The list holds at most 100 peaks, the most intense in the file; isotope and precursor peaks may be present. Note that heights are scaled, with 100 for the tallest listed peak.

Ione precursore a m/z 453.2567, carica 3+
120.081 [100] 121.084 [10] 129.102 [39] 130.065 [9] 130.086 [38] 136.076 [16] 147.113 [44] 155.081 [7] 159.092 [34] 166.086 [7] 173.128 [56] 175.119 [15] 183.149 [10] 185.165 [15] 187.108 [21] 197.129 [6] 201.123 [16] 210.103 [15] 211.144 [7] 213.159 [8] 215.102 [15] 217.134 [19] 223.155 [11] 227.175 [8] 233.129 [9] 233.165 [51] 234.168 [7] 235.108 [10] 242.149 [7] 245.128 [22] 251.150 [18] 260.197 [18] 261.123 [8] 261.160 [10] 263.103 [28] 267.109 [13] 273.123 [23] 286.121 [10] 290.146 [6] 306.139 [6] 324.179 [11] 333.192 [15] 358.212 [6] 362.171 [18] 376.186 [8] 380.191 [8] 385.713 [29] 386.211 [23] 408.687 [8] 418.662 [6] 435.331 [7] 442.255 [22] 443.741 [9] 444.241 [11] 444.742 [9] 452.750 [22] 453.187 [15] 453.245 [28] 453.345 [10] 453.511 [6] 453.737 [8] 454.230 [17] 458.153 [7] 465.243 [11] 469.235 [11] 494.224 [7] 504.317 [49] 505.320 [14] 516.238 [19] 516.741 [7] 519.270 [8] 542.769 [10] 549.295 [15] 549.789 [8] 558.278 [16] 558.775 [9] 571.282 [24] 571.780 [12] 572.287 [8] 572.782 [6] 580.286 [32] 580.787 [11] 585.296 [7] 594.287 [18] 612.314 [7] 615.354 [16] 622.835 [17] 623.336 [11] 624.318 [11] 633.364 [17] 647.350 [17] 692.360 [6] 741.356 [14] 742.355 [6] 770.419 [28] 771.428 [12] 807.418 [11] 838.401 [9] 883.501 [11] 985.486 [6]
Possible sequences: {"LFDVLHEPFLK": "99%"}
Theoretical neutral mass: 1356.7442 Da; Backbone bonds with an ion: 9 of 10; Taxon: Homo sapiens; Precursor neutral mass: 1356.748 Da
Annotation: [(147.113, "y1"), (260.197, "y2"), (504.317, "y4"), (633.364, "y5"), (770.419, "y6"), (385.713, "y6++"), (883.501, "y7"), (442.255, "y7++"), (622.835, "y10++"), (261.160, "b2"), (376.186, "b3"), (549.789, "b9++"), (129.102, "y1-H2O"), (130.086, "y1-NH3"), (615.354, "y5-H2O"), (233.165, "a2"), (358.212, "internal PFL"), (362.171, "internal FDV"), (380.191, "internal LHE"), (465.243, "internal DVLH"), (120.081, "F immonium"), (121.084, "F immonium isotope"), (234.168, "a2 isotope"), (386.211, "y6++ isotope"), (505.320, "y4 isotope"), (623.336, "y10++ isotope"), (771.428, "y6 isotope")]

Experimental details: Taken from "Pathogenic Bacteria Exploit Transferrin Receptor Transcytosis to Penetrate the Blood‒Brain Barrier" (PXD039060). The sample originates from Homo sapiens. Cleaved with trypsin. Spectra were acquired by HCD fragmentation; the instrument was Q Exactive HF.